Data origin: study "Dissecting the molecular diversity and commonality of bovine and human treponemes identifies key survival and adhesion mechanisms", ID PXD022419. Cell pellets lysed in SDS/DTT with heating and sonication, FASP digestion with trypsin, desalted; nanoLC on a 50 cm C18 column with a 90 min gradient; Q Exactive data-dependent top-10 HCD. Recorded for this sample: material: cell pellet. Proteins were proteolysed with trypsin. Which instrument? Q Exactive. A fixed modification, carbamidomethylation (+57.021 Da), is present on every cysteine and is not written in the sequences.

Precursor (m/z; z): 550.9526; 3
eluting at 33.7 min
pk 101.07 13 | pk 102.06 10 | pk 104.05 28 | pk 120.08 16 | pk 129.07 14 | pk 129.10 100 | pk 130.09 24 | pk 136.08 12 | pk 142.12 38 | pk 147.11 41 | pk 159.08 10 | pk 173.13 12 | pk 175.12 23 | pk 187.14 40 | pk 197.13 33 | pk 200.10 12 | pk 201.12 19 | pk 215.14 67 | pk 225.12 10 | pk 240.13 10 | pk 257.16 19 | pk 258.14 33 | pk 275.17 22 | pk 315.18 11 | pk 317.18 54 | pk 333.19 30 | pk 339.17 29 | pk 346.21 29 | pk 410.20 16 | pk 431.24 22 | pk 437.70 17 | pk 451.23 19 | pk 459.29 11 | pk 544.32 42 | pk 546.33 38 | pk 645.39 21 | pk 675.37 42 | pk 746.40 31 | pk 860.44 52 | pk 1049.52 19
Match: ITGSDKDASMVSLAQK, 99%
Modified residues: none
Calculated mass: 1649.8294 Da
Intensity explained: 47%
Cleavages seen: 7 of 15
Fragment matches: Imm-Q (101.07); Imm-M (104.05); y1-H2O+ (129.10); y1-NH3+ (130.09); y1+ (147.11); a2+ (187.14); b2-H2O+ (197.13); b2+ (215.14); y2-H2O+ (257.16); y2-NH3+ (258.14); y2+ (275.17); y3+ (346.21); y4+ (459.29); y5+ (546.33); y10+ (1049.52)
Probable co-eluting peptide: EINAMIQQR/2 at m/z 551.79, with y1+ (175.12); y3+ (431.24); y4+ (544.32); y5+ (675.37); y6+ (746.40); y7+ (860.44)